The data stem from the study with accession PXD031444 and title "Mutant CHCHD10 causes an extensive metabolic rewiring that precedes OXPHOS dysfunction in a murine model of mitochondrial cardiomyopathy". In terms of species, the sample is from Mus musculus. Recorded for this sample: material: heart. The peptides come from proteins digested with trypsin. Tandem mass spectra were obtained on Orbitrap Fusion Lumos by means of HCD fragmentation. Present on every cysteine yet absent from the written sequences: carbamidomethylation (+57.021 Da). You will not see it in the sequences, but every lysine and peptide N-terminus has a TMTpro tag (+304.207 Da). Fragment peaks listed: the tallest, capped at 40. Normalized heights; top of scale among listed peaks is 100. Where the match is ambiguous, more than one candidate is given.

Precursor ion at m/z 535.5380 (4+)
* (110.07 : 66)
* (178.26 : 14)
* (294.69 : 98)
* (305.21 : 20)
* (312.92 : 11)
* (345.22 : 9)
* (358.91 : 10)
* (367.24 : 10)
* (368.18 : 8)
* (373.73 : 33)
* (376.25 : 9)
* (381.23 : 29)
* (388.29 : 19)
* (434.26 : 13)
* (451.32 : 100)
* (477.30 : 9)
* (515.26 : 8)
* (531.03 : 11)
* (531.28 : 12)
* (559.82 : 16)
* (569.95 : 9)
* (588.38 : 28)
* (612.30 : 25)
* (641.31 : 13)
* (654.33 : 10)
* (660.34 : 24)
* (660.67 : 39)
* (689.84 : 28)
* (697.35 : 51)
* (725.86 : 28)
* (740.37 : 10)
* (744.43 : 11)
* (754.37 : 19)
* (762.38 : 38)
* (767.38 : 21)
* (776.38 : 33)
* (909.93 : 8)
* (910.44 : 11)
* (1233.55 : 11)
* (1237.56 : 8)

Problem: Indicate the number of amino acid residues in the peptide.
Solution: Peptide length = 13 residues.

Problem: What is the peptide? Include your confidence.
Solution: ATQRPPYCDGTHK
Estimated confidence: very strong

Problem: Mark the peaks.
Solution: 110.07 (H immonium), 294.69 (y2^2), 305.21 (whole tag), 345.22 (y3^2), 373.73 (y4^2), 376.25 (b1), 381.23 (b4^2), 451.32 (y1), 477.30 (b2), 531.03 (prec-18^4), 531.28 (prec-17^4), 559.82 (b7^2), 588.38 (y2), 641.31 (y8^2), 689.84 (y9^2), 697.35 (b9^2), 725.86 (b10^2), 744.43 (b4-17), 767.38 (b11-18^2), 776.38 (b11^2)

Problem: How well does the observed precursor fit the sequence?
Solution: Error in ppm: +1.9 (calculated m/z 535.5370).